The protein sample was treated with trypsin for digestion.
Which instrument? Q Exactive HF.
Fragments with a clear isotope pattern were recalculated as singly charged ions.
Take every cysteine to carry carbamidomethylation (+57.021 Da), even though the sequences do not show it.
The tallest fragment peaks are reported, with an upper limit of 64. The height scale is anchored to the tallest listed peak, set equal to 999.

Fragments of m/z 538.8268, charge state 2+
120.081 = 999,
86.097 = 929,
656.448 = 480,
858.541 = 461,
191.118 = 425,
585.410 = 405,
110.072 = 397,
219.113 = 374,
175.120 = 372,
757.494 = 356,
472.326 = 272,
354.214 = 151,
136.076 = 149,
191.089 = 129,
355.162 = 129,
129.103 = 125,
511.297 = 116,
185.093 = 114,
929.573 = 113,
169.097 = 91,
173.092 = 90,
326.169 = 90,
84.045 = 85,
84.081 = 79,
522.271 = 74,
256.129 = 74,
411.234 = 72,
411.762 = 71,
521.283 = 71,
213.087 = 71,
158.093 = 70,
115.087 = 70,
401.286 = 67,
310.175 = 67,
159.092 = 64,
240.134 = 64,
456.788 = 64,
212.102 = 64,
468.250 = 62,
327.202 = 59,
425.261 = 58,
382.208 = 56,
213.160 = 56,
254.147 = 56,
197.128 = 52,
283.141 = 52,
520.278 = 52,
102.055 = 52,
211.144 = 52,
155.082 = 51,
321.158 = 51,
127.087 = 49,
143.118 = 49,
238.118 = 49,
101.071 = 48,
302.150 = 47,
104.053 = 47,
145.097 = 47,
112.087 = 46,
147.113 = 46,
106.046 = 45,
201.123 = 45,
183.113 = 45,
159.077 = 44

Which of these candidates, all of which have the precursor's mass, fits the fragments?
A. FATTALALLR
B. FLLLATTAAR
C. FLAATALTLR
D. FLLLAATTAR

FATTALALLR, option A. In terms of matched b and y ions, the counts are 9 for A, 2 for B, 2 for C and 2 for D.

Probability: 99%
What each peak is: 86.097 = imm. L/I, 112.087 = imm. R-NH3, 120.081 = imm. F, 145.097 = int(AT-CO), 155.082 = int(AT-H2O), 158.093 = y1-NH3, 173.092 = int(AT), 175.120 = y1, 191.118 = a2, 219.113 = b2, 302.150 = b3-H2O, 401.286 = y3, 472.326 = y4, 585.410 = y5, 656.448 = y6, 757.494 = y7, 858.541 = y8, 929.573 = y9